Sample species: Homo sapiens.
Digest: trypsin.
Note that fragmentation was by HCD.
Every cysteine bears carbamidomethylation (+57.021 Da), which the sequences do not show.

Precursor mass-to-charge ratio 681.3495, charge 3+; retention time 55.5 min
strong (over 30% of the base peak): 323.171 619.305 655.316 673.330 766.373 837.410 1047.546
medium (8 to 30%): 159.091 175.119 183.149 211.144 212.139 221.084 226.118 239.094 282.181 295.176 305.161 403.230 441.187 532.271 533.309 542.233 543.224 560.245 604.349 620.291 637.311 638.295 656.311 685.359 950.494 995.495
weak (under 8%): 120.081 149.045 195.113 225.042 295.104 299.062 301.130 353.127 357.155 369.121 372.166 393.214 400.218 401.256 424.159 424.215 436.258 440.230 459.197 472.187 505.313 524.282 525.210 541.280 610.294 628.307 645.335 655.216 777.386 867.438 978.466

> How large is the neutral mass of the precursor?
That works out to 2041.027 Da: (m/z − 1.00728) × 3.

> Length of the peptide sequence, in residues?
Residues: 18.

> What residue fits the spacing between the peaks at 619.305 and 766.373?
The residue matching the gap of 147.068 is phenylalanine (F), residue mass 147.068.

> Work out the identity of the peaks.
120.081 [imm F]; 159.091 [imm W]; 175.119 [y1]; 183.149 [LP-CO internal]; 195.113 [PP internal]; 211.144 [LP internal]; 226.118 [PQ internal]; 282.181 [ALP internal]; 301.130 [WN internal]; 323.171 [PPQ internal]; 357.155 [b3-H2O]; 372.166 [WNA internal]; 403.230 [y3]; 436.258 [LPPQ internal]; 459.197 [SWNA internal]; 472.187 [b4-NH3]; 524.282 [y9(2+)]; 532.271 [y4]; 533.309 [PPQPL internal]; 542.233 [b5-H2O]; 543.224 [b5-NH3]; 560.245 [b5]; 604.349 [PPQPLA internal]; 619.305 [y5]; 645.335 [a6]; 655.316 [b6-H2O]; 673.330 [b6]; 685.359 [y12(2+)]; 766.373 [y6]; 837.410 [y7]; 867.438 [b8]; 950.494 [y8]; 978.466 [b9-NH3]; 995.495 [b9]; 1047.546 [y9]

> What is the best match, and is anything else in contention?
1) TSWNALPPQPLAFSEVER: secure